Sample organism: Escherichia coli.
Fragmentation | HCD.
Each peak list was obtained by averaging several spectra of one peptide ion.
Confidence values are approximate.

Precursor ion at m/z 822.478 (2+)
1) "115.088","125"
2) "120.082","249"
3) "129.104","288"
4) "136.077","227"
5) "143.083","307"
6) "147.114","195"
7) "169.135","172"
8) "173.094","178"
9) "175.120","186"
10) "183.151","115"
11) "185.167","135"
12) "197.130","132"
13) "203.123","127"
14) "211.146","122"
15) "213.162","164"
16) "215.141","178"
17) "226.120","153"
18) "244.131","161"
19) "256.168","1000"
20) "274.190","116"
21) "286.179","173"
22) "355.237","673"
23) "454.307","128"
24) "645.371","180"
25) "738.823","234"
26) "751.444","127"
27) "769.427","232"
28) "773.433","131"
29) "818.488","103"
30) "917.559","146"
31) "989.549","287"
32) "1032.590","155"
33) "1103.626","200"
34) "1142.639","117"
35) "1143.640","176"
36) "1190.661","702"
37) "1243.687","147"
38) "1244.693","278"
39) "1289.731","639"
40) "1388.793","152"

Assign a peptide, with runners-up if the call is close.
(+43.01)-VLVVSADVYRPAAIK
Confidence in the match: near certain

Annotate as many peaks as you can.
a1: 115.088
y1-H2O: 129.104
Imm-Y: 136.077
b1: 143.083
y1: 147.114
int LV-CO: 185.167
int LV: 213.162
b2: 256.168
int VVS: 286.179
b3: 355.237
b4: 454.307
y12++: 645.371
y14++: 751.444
y7: 818.488
y8: 917.559
b9: 989.549
y9: 1032.590
y10: 1103.626
y11: 1190.661
y12: 1289.731
y13: 1388.793

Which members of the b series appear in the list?
b1, b2, b3, b4 and b9.

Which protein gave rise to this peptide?
Signal recognition particle protein (ffh, P0AGD7), residues 132 to 146.